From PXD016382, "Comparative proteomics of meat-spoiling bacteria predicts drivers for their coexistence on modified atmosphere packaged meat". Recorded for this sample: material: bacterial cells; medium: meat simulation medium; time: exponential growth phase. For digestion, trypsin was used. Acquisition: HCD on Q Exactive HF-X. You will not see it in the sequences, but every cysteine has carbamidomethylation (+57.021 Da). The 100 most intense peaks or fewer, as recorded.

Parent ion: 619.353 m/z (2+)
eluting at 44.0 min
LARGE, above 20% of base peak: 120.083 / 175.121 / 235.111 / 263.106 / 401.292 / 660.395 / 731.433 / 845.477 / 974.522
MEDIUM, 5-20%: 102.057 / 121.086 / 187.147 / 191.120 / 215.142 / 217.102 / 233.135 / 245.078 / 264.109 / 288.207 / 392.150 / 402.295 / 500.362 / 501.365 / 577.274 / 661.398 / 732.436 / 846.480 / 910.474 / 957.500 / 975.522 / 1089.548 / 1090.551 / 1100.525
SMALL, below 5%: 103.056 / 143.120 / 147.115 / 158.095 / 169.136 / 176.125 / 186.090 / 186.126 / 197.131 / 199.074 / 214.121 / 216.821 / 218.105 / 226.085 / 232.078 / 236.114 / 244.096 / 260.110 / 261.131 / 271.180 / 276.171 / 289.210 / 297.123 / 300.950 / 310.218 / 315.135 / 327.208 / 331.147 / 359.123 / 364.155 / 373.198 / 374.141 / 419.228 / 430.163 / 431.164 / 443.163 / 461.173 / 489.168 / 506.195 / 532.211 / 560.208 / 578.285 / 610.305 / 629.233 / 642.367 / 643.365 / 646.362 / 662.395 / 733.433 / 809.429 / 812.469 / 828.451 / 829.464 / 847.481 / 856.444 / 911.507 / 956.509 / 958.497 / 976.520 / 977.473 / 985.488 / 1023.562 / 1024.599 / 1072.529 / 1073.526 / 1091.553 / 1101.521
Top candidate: LTITYNISGQK
Chance of being right: 90%
Modifications: none
Elemental formula: C55H92N14O18
Matched intensity: 5%
Bonds covered: 6 of 10
Species: Carnobacterium maltaromaticum
Measured neutral mass: 1236.691 Da
Stretches of unproven order: L1-T2, N6-I7, S8-Q10
Interpreted peaks: [(147.115, "y1+ +K"), (419.228, "y4+ +SGQ"), (646.362, "y6+ +NI"), (809.429, "y7+ +Y"), (910.474, "y8+ +T"), (1023.562, "y9+ +I"), (215.142, "b2+ +LT"), (197.131, "b2-H2O+"), (310.218, "b3-H2O+"), (187.147, "a2+")]
Further peaks fit a co-eluting peptide: FDENACVIIR, 2+, precursor 618.81. Ions: y1+ 175.121, b2+ 263.106, y2+ 288.207, b3+ 392.150, y3+ 401.292, y4+ 500.362, b4+ 506.195, y5+ 660.395, y6+ 731.433, y7+ 845.477, y8+ 974.522, y9+ 1089.548